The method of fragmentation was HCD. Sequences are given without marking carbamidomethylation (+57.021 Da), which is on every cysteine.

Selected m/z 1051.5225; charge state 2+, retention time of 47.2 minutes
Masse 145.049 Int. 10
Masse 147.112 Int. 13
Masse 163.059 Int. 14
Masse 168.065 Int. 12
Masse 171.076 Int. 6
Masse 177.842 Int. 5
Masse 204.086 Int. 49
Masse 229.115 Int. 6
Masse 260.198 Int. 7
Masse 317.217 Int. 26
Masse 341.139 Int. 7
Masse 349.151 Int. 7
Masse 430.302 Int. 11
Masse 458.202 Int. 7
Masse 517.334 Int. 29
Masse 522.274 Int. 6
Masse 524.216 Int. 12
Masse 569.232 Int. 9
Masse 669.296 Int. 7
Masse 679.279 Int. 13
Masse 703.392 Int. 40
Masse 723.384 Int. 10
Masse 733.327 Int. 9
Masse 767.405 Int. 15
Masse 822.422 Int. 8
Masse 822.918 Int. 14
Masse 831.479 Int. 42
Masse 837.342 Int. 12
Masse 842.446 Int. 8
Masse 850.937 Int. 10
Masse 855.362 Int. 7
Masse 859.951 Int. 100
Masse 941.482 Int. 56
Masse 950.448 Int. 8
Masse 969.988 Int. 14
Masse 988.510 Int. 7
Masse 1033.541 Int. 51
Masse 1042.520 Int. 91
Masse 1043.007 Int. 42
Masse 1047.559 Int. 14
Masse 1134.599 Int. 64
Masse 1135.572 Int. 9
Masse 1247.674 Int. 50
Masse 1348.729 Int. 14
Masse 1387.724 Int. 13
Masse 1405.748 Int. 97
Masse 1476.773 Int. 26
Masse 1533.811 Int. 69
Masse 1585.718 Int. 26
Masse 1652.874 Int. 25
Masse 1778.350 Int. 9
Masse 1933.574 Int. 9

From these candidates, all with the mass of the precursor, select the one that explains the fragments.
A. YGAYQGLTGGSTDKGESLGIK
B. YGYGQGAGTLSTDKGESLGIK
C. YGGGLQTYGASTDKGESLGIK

B fits best.

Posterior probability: 99%
Peak labels: 147.112 [y1], 260.198 [y2], 317.217 [y3], 349.151 [internal YGQ], 430.302 [y4], 517.334 [y5], 569.232 [b5], 679.279 [b7-H2O], 703.392 [y7], 767.405 [y16^2], 822.422 [y17-H2O^2], 822.918 [y17-NH3^2], 831.479 [y8], 837.342 [b9-H2O], 850.937 [y18-H2O^2], 855.362 [b9], 859.951 [y18^2], 941.482 [y19^2], 950.448 [b10-H2O], 969.988 [y20^2], 1042.520 [prec-H2O^2], 1043.007 [prec-NH3^2], 1047.559 [y10], 1134.599 [y11], 1247.674 [y12], 1348.729 [y13], 1387.724 [y14-H2O], 1405.748 [y14], 1476.773 [y15], 1533.811 [y16], 1585.718 [b16]